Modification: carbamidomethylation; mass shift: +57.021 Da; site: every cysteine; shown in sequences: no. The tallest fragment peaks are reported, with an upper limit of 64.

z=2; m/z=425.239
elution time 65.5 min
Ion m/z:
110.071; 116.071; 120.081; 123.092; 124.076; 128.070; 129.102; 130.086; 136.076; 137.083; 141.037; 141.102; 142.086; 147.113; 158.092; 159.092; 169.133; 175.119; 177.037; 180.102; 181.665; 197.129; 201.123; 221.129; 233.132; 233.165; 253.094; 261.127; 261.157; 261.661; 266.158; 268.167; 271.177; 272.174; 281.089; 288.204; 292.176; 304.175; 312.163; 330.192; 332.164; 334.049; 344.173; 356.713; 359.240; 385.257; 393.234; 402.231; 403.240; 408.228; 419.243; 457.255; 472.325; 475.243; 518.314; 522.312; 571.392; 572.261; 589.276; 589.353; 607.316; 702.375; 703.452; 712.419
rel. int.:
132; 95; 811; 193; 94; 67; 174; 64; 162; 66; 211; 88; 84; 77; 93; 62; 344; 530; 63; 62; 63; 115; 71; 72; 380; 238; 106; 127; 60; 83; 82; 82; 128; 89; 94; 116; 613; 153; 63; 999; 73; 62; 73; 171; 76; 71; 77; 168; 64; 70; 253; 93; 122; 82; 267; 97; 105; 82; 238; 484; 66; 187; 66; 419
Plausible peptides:
#1 M[Oxidation]LAVMLR: very high, 99%
Calculated mass: 848.4612 Da
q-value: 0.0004
Protein match: Uncharacterized HTH-type transcriptional regulator Rv0472c (Rv0472c, P9WMD9)
Neutral mass: 848.463 Da
Order not shown by the fragments: M1-L2
Peaks accounted for:
y1 175.119
y2 288.204
y3 419.243
y4 518.314
y5 589.353
b2 261.127
b3 332.164
y1-NH3 158.092
y2-NH3 271.177
b2-CH4SO 197.129
b3-CH4SO 268.167
a2 233.132

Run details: Derived from Mycobacterium tuberculosis H37Rv. The sample was digested using trypsin. What were the spectra measured on? Orbitrap Eclipse.